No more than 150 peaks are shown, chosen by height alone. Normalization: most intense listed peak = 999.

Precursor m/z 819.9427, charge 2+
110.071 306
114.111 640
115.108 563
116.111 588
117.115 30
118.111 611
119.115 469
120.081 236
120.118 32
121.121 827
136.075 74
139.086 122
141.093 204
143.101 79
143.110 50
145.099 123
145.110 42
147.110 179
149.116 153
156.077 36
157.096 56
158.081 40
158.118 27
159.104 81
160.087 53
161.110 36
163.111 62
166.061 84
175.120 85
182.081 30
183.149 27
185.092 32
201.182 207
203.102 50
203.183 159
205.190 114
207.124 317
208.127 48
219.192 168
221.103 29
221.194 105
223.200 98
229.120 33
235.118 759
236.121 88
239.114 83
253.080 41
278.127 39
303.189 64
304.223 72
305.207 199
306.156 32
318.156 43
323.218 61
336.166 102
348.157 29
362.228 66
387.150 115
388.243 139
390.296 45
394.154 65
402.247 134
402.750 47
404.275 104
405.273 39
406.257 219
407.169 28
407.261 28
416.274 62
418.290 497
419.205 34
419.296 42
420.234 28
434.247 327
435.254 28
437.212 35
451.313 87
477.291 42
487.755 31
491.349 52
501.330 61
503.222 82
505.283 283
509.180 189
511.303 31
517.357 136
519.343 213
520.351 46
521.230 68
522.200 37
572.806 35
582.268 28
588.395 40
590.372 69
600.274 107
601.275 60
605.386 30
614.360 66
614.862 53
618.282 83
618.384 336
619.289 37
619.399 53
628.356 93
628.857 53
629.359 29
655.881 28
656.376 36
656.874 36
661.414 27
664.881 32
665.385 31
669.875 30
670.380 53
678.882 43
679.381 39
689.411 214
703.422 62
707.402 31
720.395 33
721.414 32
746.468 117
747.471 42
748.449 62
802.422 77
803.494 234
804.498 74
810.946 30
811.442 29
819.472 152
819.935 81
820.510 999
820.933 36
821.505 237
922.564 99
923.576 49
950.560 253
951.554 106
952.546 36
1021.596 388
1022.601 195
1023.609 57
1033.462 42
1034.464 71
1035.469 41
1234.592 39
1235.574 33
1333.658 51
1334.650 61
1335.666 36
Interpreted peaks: y1 +Y at 182.081 | y4 +HTT at 521.230 | y5 +P at 618.282 | b1 +[iTRAQ8plex]-T at 406.257 | b2 +I at 519.343 | b4 +VQ at 746.468 | b5 +G at 803.494 | b6 +F at 950.560 | b7 +A at 1021.596 | b9^2+ +PH at 628.356 | b10^2+ +T at 678.882 | y4-H2O at 503.222 | y5-H2O at 600.274 | y6-H2O^2+ at 336.166 | b2-H2O at 501.330 | b10-H2O^2+ at 669.875 | b11-H2O^2+ at 720.395 | a2 at 491.349 | a6 at 922.564 | p-H2O^2+ at 810.946 | p^2+ at 819.935 | int. APH at 306.156 | int. PHTT at 437.212 | immonium H at 110.071 | immonium Y at 136.075 | reporter at 114.111 | reporter at 115.108 | reporter at 116.111 | reporter at 117.115 | reporter at 118.111 | reporter at 119.115 | reporter at 120.118 | reporter at 121.121 | b1 isotope at 407.261 | b2 isotope at 520.351 | y5-H2O isotope at 601.275 | y5 isotope at 619.289 | b9^2+ isotope at 628.857 | b9^2+ 2nd isotope at 629.359 | b10^2+ isotope at 679.381 | b4 isotope at 747.471 | b5 isotope at 804.498 | p-H2O^2+ isotope at 811.442 | b7 isotope at 1022.601 | b7 2nd isotope at 1023.609
Peptide call: [iTRAQ8plex]-TIVQGFAPHTTY
Certainty: 99%
Mods: an iTRAQ 8-plex tag on the N-terminus
Elemental formula: C69[13C]7H115N18[15N]O21
Intensity explained: 41%
Backbone bonds with an ion: 10 of 11
Peptide ends: one end was not made by the enzyme

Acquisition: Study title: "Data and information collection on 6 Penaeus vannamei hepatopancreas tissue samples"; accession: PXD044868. Sample from Penaeus vannamei. Recorded for this sample: material: hepatopancreas; treatment: white spot syndrome virus infection; time: 12 h post infection. Peptides were produced with trypsin as the protease. Measured on Q Exactive HF.